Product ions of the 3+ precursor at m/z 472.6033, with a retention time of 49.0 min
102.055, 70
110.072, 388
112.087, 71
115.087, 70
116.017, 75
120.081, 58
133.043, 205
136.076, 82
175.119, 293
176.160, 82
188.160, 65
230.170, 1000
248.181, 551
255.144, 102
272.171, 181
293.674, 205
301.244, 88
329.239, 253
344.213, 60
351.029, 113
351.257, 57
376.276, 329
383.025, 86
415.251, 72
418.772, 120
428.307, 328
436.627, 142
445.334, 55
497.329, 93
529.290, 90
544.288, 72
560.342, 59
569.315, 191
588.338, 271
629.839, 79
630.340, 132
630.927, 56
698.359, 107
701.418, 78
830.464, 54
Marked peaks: y1 +R = 175.119 | y2 +P = 272.171 | y5^2 +SAR = 293.674 | y9^2 = 544.288 | b1 +[TMT6plex]-V = 329.239 | b2 +V = 428.307 | b3 +C[Carbamidomethyl] = 588.338 | b4 +L = 701.418 | b5 +E = 830.464 | y2-NH3 = 255.144 | y5-NH3 = 569.315 | y6-NH3 = 698.359 | a1 = 301.244 | a3 = 560.342 | immonium E = 102.055 | immonium R-NH3 = 112.087 | immonium C(cam) = 133.043 | intact tag = 230.170
Putative peptide: [TMT6plex]-VVC[Carbamidomethyl]LESARPR
Match confidence: confident
Chemical formula: C57[13C]4H107N18[15N]O17S | Calculated monoisotopic mass: 1414.7918 Da | Cleavages seen: 7 of 9 | Protein: LEM domain-containing protein 2 (Lemd2, Q6DVA0) | Location: 361-370 | Protein's organism: Mus musculus | Neutral mass: 1414.788 Da | Residues whose order the peaks leave open: S6-R8

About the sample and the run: organism=Mus musculus. Sample conditions: material: CD4+ T cell blasts; extract: streptavidin affinity purification; mixed: p110δ-AviTag vs control pull-down, unstimulated vs TCR-stimulated. Protease used: trypsin. Fragment spectra were generated by HCD and measured on Q Exactive Plus.